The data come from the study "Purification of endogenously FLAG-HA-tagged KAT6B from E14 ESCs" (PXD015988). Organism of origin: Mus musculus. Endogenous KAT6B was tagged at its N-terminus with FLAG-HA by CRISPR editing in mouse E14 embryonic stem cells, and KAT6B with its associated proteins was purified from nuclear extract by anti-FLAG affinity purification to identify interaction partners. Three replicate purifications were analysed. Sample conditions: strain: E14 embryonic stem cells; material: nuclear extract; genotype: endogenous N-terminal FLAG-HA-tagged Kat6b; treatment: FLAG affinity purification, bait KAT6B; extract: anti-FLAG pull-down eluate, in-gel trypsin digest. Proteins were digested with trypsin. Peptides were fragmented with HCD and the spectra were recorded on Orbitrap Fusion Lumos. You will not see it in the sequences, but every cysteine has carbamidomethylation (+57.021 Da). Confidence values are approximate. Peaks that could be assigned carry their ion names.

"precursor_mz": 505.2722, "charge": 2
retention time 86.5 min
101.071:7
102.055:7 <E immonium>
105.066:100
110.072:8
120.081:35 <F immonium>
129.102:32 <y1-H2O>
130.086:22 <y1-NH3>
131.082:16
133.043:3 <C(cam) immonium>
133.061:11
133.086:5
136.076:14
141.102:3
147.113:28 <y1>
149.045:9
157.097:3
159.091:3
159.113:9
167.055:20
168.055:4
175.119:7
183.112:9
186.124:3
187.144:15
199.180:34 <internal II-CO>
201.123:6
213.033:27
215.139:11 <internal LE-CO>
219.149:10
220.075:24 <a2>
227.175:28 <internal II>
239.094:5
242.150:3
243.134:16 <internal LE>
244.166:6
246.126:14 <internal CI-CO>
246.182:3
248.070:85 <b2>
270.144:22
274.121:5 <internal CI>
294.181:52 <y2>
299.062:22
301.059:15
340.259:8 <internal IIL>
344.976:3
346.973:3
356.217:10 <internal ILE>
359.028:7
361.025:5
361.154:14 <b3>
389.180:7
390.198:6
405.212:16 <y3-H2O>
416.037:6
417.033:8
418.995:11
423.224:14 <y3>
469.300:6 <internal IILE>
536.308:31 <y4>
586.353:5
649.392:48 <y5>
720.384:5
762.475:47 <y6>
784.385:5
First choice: SCIILEFK, probability 99%
Modified residues: only the fixed ones
Formula: C46H76N10O13S
Calculated mass: 1008.5314 Da
Precursor mass error: -1.5 ppm
Bonds covered: 6 of 7
Source protein: Cleavage and polyadenylation specificity factor subunit 3 (Cpsf3, Q9QXK7)
Order taken from the database: S1-C2